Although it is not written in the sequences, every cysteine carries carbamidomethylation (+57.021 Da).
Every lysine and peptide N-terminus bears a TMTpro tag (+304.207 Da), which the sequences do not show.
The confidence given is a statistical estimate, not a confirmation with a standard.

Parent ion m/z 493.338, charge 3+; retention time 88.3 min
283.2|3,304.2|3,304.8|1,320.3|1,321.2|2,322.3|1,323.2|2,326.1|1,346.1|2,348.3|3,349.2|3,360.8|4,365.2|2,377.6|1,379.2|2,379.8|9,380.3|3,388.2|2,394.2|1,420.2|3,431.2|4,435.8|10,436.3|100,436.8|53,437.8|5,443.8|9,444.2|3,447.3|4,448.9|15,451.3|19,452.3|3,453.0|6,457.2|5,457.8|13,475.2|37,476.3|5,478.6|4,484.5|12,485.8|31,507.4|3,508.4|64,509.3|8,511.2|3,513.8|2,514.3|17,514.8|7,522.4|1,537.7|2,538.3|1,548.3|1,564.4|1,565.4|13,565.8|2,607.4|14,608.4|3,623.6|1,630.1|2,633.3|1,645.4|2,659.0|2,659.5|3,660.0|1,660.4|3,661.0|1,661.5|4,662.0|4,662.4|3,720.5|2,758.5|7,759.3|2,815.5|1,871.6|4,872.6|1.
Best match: GLAVIIVGK
Confidence: almost certain
Calculated mass: 1476.9889 Da
Explained intensity: 58%
Bond coverage: 5 of 8
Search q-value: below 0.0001
Protein match: Malonyl CoA-acyl carrier protein transacylase (KY5_2299c, A0A291Q757)
Protein positions: 992-1000
Protein's organism: Streptomyces formicae
Order not shown by the fragments: G1-L2, A3-I5
Interpreted peaks:
360.8 → y4++
379.8 → b5++
436.3 → b6++
447.3 → a2
451.3 → y1
452.3 → y1 isotope
475.2 → b2
476.3 → b2 isotope
485.8 → b7++
508.4 → y2
509.3 → y2 isotope
514.3 → b8++
607.4 → y3
608.4 → y3 isotope
758.5 → b5
871.6 → b6
872.6 → b6 isotope

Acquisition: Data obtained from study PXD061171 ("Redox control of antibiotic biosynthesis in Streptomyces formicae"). Organism: Streptomyces formicae. Recorded for this sample: material: whole-cell biomass; medium: SFM agar; time: 5 days growth. Peptides were generated by digestion with trypsin. The mass spectrometer used was Orbitrap Eclipse, with CID as the fragmentation method. Fragment m/z values are accurate only to about 0.5.